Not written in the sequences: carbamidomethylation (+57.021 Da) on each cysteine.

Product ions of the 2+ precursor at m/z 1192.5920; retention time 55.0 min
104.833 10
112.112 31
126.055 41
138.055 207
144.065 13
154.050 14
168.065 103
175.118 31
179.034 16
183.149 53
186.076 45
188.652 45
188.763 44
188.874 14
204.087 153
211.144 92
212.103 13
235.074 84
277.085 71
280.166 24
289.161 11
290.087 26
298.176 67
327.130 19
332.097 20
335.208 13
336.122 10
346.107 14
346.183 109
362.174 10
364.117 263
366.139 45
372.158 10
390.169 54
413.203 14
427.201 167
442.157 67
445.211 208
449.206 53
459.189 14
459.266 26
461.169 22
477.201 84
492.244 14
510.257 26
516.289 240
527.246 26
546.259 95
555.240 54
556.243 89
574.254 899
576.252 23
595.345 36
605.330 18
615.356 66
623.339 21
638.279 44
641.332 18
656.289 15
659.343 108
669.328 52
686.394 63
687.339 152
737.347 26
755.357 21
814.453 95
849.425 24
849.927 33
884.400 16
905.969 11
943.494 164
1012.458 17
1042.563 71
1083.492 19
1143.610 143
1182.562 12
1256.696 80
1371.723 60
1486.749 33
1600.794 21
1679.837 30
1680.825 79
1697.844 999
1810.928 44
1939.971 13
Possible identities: {"(+26.02)-IASM(+15.99)EIPNDDITVEQAVGLGNR": "90%"}
Precursor mass error: +0.2 ppm | Bonds covered: 20 of 21 | From protein: Leukemia inhibitory factor receptor (Lifr, P42703) | Position in protein: 616-637 | Organism: Mus musculus | Observed mass: 2383.169 Da | Residues the ladder does not order: I1-A2
Peak identities: y1+ (175.118), y2+ (289.161), y3+ (346.183), y4+ (459.266), y5+ (516.289), y6+ (615.356), y7+ (686.394), y8+ (814.453), y9+ (943.494), y10+ (1042.563), y11+ (1143.610), y12+ (1256.696), y13+ (1371.723), y14+ (1486.749), y15+ (1600.794), y16+ (1697.844), y16++ (849.425), y17+ (1810.928), y17++ (905.969), y18+ (1939.971), b2+ (211.144), b3+ (298.176), b4+ (445.211), b5+ (574.254), b6+ (687.339), y16-H2O+ (1679.837), y16-NH3+ (1680.825), b3-H2O+ (280.166), b4-H2O+ (427.201), b5-CH4SO+ (510.257), b5-H2O+ (556.243), b6-CH4SO+ (623.339), b6-H2O+ (669.328), a1+ (112.112), a2+ (183.149), a5+ (546.259), a6+ (659.343), int(PN) (212.103), int(SM(+15.99)) (235.074), int(M(+15.99)E) (277.085), int(PND) (327.130), int(SM(+15.99)E-H2O) (346.107), int(SM(+15.99)E) (364.117), int(M(+15.99)EI-H2O) (372.158), int(M(+15.99)EI) (390.169), int(PNDD) (442.157), int(SM(+15.99)EI) (477.201), int(PNDDI) (555.240), int(PNDDIT) (656.289), y16++ M+1 (849.927)

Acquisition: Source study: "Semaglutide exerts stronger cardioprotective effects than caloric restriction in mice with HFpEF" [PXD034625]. The sample was taken from Mus musculus. Proteins from plasma digested with trypsin, peptides fractionated offline (Dionex Ultimate 3000), separated by Easy-nLC 1200 and measured on Orbitrap Exploris 480 or Q Exactive HF; DDA library runs, DIA for samples. The sample: material: blood plasma. Digest: trypsin. Fragmentation used: HCD.